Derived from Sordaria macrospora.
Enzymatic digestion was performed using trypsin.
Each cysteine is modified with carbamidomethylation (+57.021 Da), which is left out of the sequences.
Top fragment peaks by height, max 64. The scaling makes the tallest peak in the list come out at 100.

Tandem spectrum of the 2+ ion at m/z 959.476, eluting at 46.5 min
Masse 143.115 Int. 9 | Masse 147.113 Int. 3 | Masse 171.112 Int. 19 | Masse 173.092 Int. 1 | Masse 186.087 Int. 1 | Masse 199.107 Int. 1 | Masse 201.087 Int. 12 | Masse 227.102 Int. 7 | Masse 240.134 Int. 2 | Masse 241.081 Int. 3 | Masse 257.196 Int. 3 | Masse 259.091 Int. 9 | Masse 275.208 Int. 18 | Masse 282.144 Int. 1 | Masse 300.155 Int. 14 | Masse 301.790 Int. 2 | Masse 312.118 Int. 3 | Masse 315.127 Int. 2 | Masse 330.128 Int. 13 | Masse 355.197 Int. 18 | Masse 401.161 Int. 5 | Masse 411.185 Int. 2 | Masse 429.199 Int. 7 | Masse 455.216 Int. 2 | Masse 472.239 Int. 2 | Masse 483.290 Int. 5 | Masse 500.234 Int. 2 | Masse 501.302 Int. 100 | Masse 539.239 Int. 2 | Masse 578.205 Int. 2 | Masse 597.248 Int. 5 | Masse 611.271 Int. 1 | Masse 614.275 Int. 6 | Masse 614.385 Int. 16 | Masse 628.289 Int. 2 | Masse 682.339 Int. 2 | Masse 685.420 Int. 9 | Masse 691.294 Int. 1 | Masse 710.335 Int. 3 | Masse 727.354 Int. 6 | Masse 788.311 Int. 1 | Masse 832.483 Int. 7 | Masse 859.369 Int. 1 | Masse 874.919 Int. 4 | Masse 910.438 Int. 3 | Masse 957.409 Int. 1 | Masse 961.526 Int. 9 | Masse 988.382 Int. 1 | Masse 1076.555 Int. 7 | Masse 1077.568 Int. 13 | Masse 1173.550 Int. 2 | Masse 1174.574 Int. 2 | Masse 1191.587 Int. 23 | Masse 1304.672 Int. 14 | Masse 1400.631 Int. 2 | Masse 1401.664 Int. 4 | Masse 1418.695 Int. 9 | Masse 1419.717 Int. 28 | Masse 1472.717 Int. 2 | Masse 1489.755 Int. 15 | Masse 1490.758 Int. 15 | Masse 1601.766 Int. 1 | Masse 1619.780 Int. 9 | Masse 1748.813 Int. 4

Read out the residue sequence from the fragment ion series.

Taking the precursor at m/z 959.476 with its charge of 2+, we get a neutral mass of 1916.937 Da.

y ions in order from the C-terminus, measured from water plus a proton (19.018):
y1 147.113: +128.095 = K
y2 275.208: +128.095 = K
y4 501.302: +226.094 = a gap that could be E + P
y5 614.385: +113.083 = L/I
y6 685.420: +71.035 = A
y7 832.483: +147.063 = F
y8 961.526: +129.043 = E
y9 1076.555: +115.029 = D
y10 1191.587: +115.032 = D
y11 1304.672: +113.085 = L/I
y12 1418.695: +114.023 = N
Whole peptide (MH+) minus the last y ion: 499.25 = an unread stretch

Take a proton (1.007) as the start and read the b series from the N-terminus:
b2 171.112: +170.105 = a gap that could be A + V, or G + L/I
b3 300.155: +129.043 = E
b4 429.199: +129.044 = E
b5 500.234: +71.035 = A
b6 614.275: +114.041 = N
b7 727.354: +113.079 = L/I
b9 957.409: +230.055 = a gap consistent with D + D

Together the steps give (170.105 Da)EEANLDDEFAL(226.094 Da)KK, with each open stretch written as its mass. Mass does not tell L from I, so L stands for either.

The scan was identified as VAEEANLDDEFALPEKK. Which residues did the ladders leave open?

The gap of 170.105 is VA, calculated 170.106.
The gap of 226.094 is PE, calculated 226.095.
Peptide mass: 1916.937 Da (calculated).

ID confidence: 99%
Labelled peaks: {"143.115": "a2", "147.113": "y1", "171.112": "b2", "173.092": "internal-AE-CO", "186.087": "internal-AN", "199.107": "internal-PE-CO", "201.087": "internal-AE", "227.102": "internal-PE", "241.081": "internal-EE-H2O", "257.196": "y2-H2O", "259.091": "internal-EE", "275.208": "y2", "282.144": "b3-H2O", "300.155": "b3", "312.118": "internal-AEE-H2O", "315.127": "internal-EAN", "330.128": "internal-AEE", "355.197": "internal-PEK", "411.185": "b4-H2O", "429.199": "b4", "472.239": "a5", "483.290": "y4-H2O", "500.234": "b5", "501.302": "y4", "597.248": "b6-NH3", "614.275": "b6", "614.385": "y5", "685.420": "y6", "710.335": "b7-NH3", "727.354": "b7", "832.483": "y7", "957.409": "b9", "961.526": "y8", "1076.555": "y9", "1174.574": "y10-NH3", "1191.587": "y10", "1304.672": "y11", "1400.631": "b13-NH3", "1401.664": "y12-NH3", "1418.695": "y12", "1472.717": "y13-NH3", "1489.755": "y13", "1490.758": "y13 13C", "1601.766": "y14-NH3"}